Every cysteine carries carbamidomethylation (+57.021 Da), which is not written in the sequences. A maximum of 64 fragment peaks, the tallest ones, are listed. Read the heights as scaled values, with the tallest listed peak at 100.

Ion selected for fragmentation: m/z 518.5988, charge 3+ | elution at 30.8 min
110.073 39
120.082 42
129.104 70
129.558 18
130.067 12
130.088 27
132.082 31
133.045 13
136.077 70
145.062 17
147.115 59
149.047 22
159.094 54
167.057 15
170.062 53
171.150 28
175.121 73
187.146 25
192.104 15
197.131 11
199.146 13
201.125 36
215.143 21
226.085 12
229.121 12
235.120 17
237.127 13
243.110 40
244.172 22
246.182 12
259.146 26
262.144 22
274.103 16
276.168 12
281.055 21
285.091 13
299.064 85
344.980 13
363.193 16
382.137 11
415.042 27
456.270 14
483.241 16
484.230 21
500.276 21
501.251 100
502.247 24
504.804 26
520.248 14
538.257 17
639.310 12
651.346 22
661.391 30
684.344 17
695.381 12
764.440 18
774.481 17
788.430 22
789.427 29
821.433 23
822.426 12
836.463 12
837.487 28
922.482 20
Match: WDDEPHISASVAVK (confidence 99%)
PTMs: none; Elemental formula: C69H104N18O23; Theoretical neutral mass: 1552.7522 Da; Precursor error: +14.4 ppm; Backbone bonds with an ion: 7 of 13; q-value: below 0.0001; From protein: Zinc finger protein 638 (ZNF638, Q14966); Residues: 104-117; Order not fixed by the main ion series: D2-E4, S8-A12
Peak assignments:
  147.12 y1
  246.18 y2
  661.39 y7
  774.48 y8
  456.27 y9²⁺
  504.80 y10²⁺
  684.34 y13²⁺
  129.10 y1-H2O
  130.09 y1-NH3
  110.07 H immonium
  159.09 W immonium

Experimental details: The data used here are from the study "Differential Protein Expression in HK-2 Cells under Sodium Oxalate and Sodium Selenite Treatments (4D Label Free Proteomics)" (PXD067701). The sample was prepared from Homo sapiens. The sample: strain: HK-2; material: cells. Proteins were cut into peptides with trypsin. How were the spectra acquired? On Q Exactive, using HCD.